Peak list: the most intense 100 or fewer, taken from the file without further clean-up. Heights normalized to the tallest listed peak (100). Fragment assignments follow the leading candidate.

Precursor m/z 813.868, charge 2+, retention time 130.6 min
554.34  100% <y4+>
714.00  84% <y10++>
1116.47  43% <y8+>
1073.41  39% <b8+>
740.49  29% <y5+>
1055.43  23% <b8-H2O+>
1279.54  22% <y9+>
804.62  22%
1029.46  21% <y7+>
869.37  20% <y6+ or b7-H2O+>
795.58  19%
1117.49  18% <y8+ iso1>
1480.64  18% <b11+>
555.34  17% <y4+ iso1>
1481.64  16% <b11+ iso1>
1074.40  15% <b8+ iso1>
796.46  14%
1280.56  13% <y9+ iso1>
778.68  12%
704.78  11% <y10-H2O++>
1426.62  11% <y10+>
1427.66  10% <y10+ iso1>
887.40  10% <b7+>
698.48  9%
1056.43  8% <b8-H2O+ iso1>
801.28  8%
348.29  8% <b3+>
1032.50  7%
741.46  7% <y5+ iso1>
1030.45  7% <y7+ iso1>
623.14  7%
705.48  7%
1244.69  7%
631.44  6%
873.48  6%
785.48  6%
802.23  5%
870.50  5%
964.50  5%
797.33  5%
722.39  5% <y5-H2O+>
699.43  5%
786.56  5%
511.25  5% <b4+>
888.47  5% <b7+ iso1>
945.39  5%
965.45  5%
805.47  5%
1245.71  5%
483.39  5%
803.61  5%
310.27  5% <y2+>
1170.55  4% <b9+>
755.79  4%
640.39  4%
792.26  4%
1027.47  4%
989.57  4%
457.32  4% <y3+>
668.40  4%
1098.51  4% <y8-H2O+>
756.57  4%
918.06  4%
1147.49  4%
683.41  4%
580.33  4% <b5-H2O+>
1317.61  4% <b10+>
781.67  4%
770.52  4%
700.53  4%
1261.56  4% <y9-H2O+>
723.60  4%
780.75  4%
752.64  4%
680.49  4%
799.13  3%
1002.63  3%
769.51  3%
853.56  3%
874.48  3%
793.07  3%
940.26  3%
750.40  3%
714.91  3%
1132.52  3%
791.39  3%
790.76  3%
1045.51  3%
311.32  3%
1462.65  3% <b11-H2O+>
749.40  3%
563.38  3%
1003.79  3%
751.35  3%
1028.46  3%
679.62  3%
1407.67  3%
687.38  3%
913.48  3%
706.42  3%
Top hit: SIFYSC(cam)EWPFYK
How sure: 0.99
PTMs: carbamidomethylation on C6
Chemical formula: C80H103N15O20S
Calculated monoisotopic mass: 1625.7225 Da
Matched intensity: 64%
Backbone bonds with an ion: 9 of 11
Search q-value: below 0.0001
Precursor neutral mass: 1625.721 Da

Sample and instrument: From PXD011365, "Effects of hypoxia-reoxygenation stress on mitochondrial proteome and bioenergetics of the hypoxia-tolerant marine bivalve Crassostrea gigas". This sample is of Magallana gigas origin. Conditions of this sample: material: gill mitochondria; extract: phosphoprotein-enriched mitochondrial proteins. Proteolysis was carried out with trypsin. Peptides were fragmented with CID. The fragment scans are low resolution (about ±0.5 m/z).